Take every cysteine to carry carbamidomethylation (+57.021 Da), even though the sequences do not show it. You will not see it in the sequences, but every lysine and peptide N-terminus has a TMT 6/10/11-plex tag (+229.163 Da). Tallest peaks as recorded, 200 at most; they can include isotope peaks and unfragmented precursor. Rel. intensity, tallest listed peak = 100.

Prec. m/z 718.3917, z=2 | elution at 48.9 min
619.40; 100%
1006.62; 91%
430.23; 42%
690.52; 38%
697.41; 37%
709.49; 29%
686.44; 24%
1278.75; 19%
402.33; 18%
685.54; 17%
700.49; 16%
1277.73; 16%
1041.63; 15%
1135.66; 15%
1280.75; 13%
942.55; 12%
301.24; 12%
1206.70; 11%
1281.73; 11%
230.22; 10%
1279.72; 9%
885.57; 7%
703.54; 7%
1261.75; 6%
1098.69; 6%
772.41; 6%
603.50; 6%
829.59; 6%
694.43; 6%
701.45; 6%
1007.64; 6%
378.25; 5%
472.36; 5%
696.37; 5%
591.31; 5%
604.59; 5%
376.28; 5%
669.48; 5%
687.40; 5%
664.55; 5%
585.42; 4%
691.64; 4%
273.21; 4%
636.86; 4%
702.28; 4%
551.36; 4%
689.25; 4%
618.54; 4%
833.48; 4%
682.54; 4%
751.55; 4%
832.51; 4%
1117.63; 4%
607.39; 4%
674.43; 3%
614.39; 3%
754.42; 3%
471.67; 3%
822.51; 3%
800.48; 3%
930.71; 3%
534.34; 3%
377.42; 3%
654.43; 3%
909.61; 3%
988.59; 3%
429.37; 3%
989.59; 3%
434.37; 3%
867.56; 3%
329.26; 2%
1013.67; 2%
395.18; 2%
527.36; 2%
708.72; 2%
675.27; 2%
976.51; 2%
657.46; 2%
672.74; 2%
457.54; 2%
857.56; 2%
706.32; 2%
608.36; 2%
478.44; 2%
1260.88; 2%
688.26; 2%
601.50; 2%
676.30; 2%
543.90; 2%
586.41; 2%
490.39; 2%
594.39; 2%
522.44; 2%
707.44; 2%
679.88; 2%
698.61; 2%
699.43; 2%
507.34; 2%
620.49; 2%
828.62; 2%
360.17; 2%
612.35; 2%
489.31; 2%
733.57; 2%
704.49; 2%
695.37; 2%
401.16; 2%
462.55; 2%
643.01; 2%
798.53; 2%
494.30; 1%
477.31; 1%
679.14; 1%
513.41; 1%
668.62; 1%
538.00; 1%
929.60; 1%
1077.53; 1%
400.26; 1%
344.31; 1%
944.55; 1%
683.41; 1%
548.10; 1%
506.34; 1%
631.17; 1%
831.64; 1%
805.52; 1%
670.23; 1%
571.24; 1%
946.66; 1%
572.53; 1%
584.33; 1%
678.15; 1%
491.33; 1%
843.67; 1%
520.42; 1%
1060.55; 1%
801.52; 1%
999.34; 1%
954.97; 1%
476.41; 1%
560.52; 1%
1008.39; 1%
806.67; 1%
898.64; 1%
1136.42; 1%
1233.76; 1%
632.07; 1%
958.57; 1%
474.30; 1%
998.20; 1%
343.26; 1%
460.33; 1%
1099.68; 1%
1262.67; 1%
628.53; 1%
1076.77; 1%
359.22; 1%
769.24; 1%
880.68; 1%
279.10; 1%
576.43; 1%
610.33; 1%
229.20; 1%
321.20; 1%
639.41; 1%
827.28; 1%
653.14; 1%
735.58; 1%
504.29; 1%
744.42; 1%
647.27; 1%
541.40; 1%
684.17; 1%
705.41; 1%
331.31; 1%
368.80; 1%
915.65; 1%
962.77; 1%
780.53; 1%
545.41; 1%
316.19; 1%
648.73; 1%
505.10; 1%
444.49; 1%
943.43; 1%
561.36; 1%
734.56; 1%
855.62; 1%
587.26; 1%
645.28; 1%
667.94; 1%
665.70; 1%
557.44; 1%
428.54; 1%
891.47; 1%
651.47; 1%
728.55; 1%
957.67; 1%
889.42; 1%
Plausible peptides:
1. AQ[+0.9840]PSASLGVGYR, 0.99
PTMs: deamidation on Q2 | Elemental formula: C60[13C]4H103N16[15N]O20 | Theoretical neutral mass: 1434.7670 Da | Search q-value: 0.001 | Protein: RNA-binding protein 14 (RBM14, Q96PK6) | Protein's organism: Homo sapiens | Observed mass: 1434.769 Da | Order not fixed by the main ion series: none
Identified fragments:
  273.21 a1
  301.24 b1
  376.28 y7 2+
  378.25 y3-NH3
  395.18 y3
  402.33 a2
  430.23 b2
  527.36 b3
  534.34 y5-NH3
  551.36 y5
  614.39 b4
  657.46 a5
  664.55 y6
  665.70 y6 13C
  685.54 b5
  709.49 p-H2O 2+
  751.55 y7
  754.42 b6-H2O
  772.41 b6
  822.51 y8
  857.56 a7
  867.56 b7-H2O
  885.57 b7
  909.61 y9
  942.55 b8
  943.43 b8 13C
  988.59 y10-H2O
  1006.62 y10
  1007.64 y10 13C
  1013.67 a9
  1041.63 b9
  1098.69 b10
  1099.68 b10 13C
  1117.63 y11-H2O
  1135.66 y11
  1261.75 b11
  1262.67 b11 13C

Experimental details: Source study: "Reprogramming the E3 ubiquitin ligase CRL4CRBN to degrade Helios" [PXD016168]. The sample was prepared from Homo sapiens. Sample details: run type: fraction series; strain: Jurkat; material: cells; health: T-cell acute lymphoblastic leukemia cell line; time: 4 hours; tmt channels: vehicle (DMSO) x3, ALV1 1 µM, ALV2 1 µM; fraction: 17. Peptides were produced with trypsin as the protease. Tandem mass spectra were obtained on Orbitrap Fusion Lumos by means of CID fragmentation. Fragment tolerance: 0.5 m/z.